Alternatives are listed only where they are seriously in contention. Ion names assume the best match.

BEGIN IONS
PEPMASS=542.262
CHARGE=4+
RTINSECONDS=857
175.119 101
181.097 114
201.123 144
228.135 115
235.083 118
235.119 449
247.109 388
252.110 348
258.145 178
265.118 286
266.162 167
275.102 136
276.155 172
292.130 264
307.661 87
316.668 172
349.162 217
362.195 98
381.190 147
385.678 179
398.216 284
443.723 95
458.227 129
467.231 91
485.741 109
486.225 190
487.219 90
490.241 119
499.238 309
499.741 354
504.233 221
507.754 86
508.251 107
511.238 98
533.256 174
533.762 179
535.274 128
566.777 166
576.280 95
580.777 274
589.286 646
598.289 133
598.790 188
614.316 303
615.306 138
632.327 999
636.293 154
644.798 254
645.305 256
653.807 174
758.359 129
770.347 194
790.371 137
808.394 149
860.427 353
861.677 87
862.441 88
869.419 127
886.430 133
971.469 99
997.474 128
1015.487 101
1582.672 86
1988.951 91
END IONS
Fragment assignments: 398.22 y3 +NHK, 535.27 y4 +H, 632.33 y5 +P, 316.67 y5²⁺, 860.43 y7 +PM, 576.28 y9²⁺ +YQ, 758.36 y12²⁺ +HVQ, 1015.49 b8, 508.25 b8²⁺, 653.81 b10²⁺ +YQ, 266.16 y2-H2O, 381.19 y3-NH3, 615.31 y5-NH3, 971.47 y8-NH3, 486.23 y8-NH3²⁺, 275.10 b2-H2O, 770.35 b6-H2O, 385.68 b6-H2O²⁺, 869.42 b7-H2O, 997.47 b8-H2O, 499.24 b8-H2O²⁺, 499.74 b8-NH3²⁺, 580.78 b9-H2O²⁺, 644.80 b10-H2O²⁺, 645.31 b10-NH3²⁺, 265.12 a2, 228.14 internal VQ, 235.12 internal PH, 252.11 internal HN, 292.13 internal QY, 349.16 internal PHN
Top candidate: EYKTEHVQYQPMPHNHK
Confidence: fairly high, 90%
PTMs: none | Elemental formula: C96H140N28O28S | Share of listed intensity explained: 58% | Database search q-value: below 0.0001 | Precursor neutral mass: 2165.019 Da | Residues the ladder does not order: E1-E5, H6-Q8, Y9-Q10, P11-M12, N15-K17

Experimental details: The sample was obtained from Diaphorina citri. The enzyme used for digestion was trypsin. Spectrometer: Q Exactive.